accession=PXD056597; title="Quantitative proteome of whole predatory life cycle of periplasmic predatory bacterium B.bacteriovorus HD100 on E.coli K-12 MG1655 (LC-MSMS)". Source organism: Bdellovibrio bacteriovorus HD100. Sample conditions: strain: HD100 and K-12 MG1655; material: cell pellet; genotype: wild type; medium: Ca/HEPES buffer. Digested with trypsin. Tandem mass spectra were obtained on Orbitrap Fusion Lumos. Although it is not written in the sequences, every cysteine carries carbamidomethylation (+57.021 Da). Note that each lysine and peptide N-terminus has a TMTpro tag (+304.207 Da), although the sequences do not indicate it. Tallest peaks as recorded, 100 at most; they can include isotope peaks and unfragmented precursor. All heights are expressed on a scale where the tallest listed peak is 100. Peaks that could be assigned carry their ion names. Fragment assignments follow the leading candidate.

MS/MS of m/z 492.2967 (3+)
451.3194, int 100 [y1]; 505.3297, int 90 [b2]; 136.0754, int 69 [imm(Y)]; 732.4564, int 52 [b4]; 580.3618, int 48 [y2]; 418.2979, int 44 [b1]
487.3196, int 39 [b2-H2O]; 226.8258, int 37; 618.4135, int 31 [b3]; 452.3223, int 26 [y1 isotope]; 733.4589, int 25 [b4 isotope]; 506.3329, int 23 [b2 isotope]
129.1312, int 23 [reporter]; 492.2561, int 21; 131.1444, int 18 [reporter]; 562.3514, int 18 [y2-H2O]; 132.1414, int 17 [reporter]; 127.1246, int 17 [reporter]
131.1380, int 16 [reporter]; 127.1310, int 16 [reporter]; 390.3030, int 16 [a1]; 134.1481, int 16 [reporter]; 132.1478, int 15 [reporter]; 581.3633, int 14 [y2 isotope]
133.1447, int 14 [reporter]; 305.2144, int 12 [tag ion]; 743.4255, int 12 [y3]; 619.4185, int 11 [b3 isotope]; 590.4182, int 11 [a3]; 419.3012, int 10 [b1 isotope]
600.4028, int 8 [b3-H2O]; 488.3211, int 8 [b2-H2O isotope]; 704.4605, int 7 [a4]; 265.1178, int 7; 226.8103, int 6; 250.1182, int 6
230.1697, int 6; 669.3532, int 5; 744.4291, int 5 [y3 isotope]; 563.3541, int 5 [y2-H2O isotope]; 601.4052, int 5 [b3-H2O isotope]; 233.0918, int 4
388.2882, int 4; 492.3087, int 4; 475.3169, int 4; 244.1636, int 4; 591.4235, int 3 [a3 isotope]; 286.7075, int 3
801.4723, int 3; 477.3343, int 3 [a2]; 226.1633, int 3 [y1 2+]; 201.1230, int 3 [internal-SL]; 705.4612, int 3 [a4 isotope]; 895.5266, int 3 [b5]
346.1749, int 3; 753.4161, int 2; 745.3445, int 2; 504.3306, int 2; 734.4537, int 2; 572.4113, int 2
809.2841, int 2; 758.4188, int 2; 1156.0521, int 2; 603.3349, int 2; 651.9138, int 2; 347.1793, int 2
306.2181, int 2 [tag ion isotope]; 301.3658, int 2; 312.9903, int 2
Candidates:
1) ISLNYEK: 0.95
Error: -0.4 ppm
Cleavages seen: 6 of 6
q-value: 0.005
Source protein: Hemolysin-type calcium binding protein / bacteriocin (frpC, Q6ML14)
Protein's organism: Bdellovibrio bacteriovorus